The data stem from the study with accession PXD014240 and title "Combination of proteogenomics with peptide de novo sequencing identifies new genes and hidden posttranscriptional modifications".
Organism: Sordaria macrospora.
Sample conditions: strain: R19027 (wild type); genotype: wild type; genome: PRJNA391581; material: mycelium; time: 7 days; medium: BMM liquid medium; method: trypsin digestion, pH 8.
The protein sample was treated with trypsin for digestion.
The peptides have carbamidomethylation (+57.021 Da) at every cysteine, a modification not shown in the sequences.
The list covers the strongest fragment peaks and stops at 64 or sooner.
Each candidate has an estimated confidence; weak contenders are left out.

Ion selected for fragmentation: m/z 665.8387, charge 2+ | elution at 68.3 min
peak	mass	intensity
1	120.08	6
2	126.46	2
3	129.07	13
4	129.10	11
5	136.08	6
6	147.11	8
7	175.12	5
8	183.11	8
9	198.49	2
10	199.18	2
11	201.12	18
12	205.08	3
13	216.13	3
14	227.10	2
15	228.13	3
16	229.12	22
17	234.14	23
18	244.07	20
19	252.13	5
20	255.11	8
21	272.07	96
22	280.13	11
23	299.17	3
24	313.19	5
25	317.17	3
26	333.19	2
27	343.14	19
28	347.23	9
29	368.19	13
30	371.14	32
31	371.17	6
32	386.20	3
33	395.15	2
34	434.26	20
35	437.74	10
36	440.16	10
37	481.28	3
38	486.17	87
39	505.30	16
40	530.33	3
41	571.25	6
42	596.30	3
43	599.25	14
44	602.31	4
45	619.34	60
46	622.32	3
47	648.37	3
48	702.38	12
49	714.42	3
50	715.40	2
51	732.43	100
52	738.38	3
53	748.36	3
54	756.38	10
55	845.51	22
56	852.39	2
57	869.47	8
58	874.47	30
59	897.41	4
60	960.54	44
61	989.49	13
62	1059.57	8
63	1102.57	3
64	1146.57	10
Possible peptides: {"[-17.0265]-QCVDIINASISK": 0.99}
PTMs: cyclisation to pyroglutamate on the N-terminus
Formula: C56H95N15O20S
Precursor error: +2.2 ppm
Share of listed intensity explained: 74%
Cleavages seen: 10 of 11
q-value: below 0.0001
Protein match: Cobalamin-independent methionine synthase MetE C-terminal/archaeal domain-containing protein (SMACR_06023, A0A8S8ZCZ2)
Protein positions: 300-311
Observed mass: 1329.663 Da
Residues whose order the peaks leave open: Q1-C2
Ion assignments: {"129.10": "y1-H2O", "147.11": "y1", "183.11": "internal SI-H2O", "201.12": "internal SI", "216.13": "y2-H2O", "228.13": "internal IN", "229.12": "internal DI", "234.14": "y2", "244.07": "a2", "272.07": "b2", "299.17": "internal INA", "343.14": "a3", "347.23": "y3", "371.14": "b3", "386.20": "internal INAS", "434.26": "y4", "486.17": "b4", "505.30": "y5", "571.25": "a5", "599.25": "b5", "602.31": "y6-NH3", "619.34": "y6", "714.42": "y7-H2O", "715.40": "y7-NH3", "732.43": "y7", "845.51": "y8", "897.41": "b8", "960.54": "y9"}